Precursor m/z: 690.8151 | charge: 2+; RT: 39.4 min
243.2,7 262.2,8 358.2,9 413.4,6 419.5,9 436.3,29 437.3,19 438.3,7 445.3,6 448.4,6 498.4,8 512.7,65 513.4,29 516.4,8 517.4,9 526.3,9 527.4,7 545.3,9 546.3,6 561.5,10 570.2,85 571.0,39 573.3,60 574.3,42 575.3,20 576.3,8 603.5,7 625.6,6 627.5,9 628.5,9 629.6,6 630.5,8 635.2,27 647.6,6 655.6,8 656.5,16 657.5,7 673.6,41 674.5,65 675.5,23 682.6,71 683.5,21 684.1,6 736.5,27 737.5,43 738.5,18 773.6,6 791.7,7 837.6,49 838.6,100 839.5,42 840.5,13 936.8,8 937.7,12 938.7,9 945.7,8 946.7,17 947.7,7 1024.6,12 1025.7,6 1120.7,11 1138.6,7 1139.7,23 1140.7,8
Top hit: LEDSVTYHC[Propionamide]SR (0.90)
Chemical formula: C57H89N17O21S; Precursor error: +1.2 ppm; Intensity explained: 31%; Bonds covered: 8 of 10; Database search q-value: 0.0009; Taxon: Homo sapiens; Neutral mass: 1379.616 Da
Annotation:
243.2,7 [b2] 262.2,8 [y2] 358.2,9 [b3] 413.4,6 [unknown] 419.5,9 [y6^2] 436.3,29 [y3] 437.3,19 [unknown] 438.3,7 [unknown] 445.3,6 [b4] 448.4,6 [unknown] 498.4,8 [unknown] 512.7,65 [y8^2] 513.4,29 [unknown] 516.4,8 [a5] 517.4,9 [unknown] 526.3,9 [b5-H2O] 527.4,7 [unknown] 545.3,9 [unknown] 546.3,6 [unknown] 561.5,10 [unknown] 570.2,85 [y9^2] 571.0,39 [unknown] 573.3,60 [y4] 574.3,42 [unknown] 575.3,20 [unknown] 576.3,8 [unknown] 603.5,7 [unknown] 625.6,6 [unknown] 627.5,9 [b6-H2O] 628.5,9 [unknown] 629.6,6 [unknown] 630.5,8 [unknown] 635.2,27 [unknown] 647.6,6 [unknown] 655.6,8 [unknown] 656.5,16 [unknown] 657.5,7 [unknown] 673.6,41 [unknown] 674.5,65 [unknown] 675.5,23 [unknown] 682.6,71 [unknown] 683.5,21 [unknown] 684.1,6 [unknown] 736.5,27 [y5] 737.5,43 [unknown] 738.5,18 [unknown] 773.6,6 [unknown] 791.7,7 [unknown] 837.6,49 [y6] 838.6,100 [unknown] 839.5,42 [unknown] 840.5,13 [unknown] 936.8,8 [y7] 937.7,12 [unknown] 938.7,9 [unknown] 945.7,8 [b8] 946.7,17 [unknown] 947.7,7 [unknown] 1024.6,12 [unknown] 1025.7,6 [unknown] 1120.7,11 [unknown] 1138.6,7 [y9] 1139.7,23 [unknown] 1140.7,8 [unknown]

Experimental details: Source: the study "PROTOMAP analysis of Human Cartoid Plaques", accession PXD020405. Taxonomy: Homo sapiens. 100 µg protein extract separated on 10% SDS-PAGE; each lane cut into 22 bands, in-gel trypsin digestion; label-free LC-MS/MS on LTQ or LTQ Orbitrap Velos. Recorded for this sample: material: carotid atherosclerotic plaque tissue; clinical group: carotid atherosclerosis; method: SDS-PAGE in-gel tryptic digest, label-free LC-MS/MS; fraction: gel band 5. Enzyme used for proteolysis: trypsin. The fragmentation method was CID. Expect fragment mass errors of up to 0.5 m/z.